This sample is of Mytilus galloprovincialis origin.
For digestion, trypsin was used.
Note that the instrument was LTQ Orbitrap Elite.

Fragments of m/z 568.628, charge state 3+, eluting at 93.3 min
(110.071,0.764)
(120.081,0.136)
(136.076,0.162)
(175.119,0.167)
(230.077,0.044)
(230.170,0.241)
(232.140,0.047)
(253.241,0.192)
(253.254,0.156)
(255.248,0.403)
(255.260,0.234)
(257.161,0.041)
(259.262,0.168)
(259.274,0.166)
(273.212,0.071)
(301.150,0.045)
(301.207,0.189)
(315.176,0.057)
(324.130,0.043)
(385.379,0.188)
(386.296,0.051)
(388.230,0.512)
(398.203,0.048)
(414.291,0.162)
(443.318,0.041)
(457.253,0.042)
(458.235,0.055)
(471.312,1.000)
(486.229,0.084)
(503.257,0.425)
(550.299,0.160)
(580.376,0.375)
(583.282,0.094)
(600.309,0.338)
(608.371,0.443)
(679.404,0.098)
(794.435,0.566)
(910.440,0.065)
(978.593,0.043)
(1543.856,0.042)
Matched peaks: 110.071 is imm. H | 120.081 is imm. F | 136.076 is imm. Y | 175.119 is y1 | 230.077 is int N(+0.98)GG | 230.170 is cleaved tag | 257.161 is y2-NH3 | 273.212 is a1 | 301.207 is b1 | 324.130 is int HAD | 386.296 is a2 | 388.230 is y4 | 414.291 is b2 | 443.318 is a3 | 471.312 is b3 | 486.229 is y5-NH3 | 503.257 is y5 | 580.376 is a4 | 583.282 is y6-NH3 | 600.309 is y6 | 608.371 is b4 | 679.404 is b5 | 794.435 is b6 | 910.440 is y8
Top hit: (+229.16)-AIGHADFYPN(+0.98)GGVR
ID confidence: 99%
Explained intensity: 75% | Bond coverage: 10 of 13 | Organism: Mytilus galloprovincialis